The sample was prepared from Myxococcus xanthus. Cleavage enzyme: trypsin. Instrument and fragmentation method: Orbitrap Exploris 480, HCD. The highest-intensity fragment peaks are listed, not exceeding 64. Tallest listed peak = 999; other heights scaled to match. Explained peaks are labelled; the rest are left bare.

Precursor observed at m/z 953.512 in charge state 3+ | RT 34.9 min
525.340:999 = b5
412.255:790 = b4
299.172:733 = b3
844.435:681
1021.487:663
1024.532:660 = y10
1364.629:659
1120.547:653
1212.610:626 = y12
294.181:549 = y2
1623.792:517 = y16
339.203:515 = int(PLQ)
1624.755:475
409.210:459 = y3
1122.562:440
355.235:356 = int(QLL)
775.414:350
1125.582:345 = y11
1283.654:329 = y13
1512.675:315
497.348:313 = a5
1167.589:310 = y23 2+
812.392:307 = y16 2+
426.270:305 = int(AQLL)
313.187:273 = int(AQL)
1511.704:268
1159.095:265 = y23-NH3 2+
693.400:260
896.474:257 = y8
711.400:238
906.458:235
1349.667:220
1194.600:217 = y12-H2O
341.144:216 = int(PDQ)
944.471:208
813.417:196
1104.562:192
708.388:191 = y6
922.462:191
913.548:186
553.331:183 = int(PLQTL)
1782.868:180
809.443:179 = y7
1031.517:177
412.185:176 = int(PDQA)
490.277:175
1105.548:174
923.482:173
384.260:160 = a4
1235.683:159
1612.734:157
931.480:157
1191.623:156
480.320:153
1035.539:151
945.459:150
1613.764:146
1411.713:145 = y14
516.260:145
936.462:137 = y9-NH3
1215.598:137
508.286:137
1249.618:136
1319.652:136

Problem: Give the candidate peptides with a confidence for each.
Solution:
1. VAQLLPLQTLGTPDQASTAGSTSLVDFK 99%

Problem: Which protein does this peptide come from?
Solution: ATP synthase gamma chain (atpG, Q1CX34), residues 186 to 213.